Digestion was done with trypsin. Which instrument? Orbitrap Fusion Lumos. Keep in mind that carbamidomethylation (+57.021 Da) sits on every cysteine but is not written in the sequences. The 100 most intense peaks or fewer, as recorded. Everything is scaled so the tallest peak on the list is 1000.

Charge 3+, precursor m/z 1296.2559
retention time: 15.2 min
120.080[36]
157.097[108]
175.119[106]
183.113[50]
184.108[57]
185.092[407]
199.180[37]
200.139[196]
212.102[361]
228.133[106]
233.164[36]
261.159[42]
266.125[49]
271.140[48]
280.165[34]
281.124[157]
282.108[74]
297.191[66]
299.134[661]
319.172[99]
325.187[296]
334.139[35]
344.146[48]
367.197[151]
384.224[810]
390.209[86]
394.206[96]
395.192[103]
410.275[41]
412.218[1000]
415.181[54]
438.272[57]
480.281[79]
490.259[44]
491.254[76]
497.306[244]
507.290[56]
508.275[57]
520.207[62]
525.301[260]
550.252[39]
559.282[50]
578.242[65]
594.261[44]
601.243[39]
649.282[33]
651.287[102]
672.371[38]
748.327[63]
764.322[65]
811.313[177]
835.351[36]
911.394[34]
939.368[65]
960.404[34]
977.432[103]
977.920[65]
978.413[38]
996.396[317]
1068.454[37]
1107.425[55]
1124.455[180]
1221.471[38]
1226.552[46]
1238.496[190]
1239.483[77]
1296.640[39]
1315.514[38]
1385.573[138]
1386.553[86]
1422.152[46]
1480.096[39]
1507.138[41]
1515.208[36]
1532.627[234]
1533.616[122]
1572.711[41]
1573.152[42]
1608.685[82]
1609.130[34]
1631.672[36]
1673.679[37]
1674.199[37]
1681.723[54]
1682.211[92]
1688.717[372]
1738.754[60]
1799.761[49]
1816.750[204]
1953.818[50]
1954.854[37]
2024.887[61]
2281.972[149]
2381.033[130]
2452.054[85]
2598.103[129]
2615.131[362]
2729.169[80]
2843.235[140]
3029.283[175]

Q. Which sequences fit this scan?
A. SPNIIFADADLDYAVEQAHQGVFFNQGQCCTAGSR 99%

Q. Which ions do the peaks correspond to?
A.
imm F 120.080
a2 157.097
y1 175.119
int PN-CO 184.108
b2 185.092
int NI-CO 200.139
int PN 212.102
int NI 228.133
int IF-CO 233.164
int IF 261.159
int HQ 266.125
a3 271.140
b3-H2O 281.124
b3-NH3 282.108
b3 299.134
y3 319.172
int PNI 325.187
int FAD 334.139
int DLD 344.146
a4 384.224
y4 390.209
b4-H2O 394.206
b4-NH3 395.192
b4 412.218
int DADL 415.181
int PNII 438.272
y5 491.254
a5 497.306
b5-H2O 507.290
b5-NH3 508.275
b5 525.301
y6 651.287
b6 672.371
y7 811.313
y8 939.368
y17 2+ 977.432
y9 996.396
y19-NH3 2+ 1068.454
y10-NH3 1107.425
y10 1124.455
y11-NH3 1221.471
y22 2+ 1226.552
y11 1238.496
y12 1385.573
y25 2+ 1422.152
y13 1532.627
y28 2+ 1572.711
y14 1631.672
y30 2+ 1681.723
y30 2+ isotope 1682.211
y15 1688.717
y16-NH3 1799.761
y16 1816.750
y17 1953.818
y18 2024.887
y20 2281.972
y21 2381.033
y22 2452.054
y23-NH3 2598.103
y23 2615.131
y25 2843.235
y27 3029.283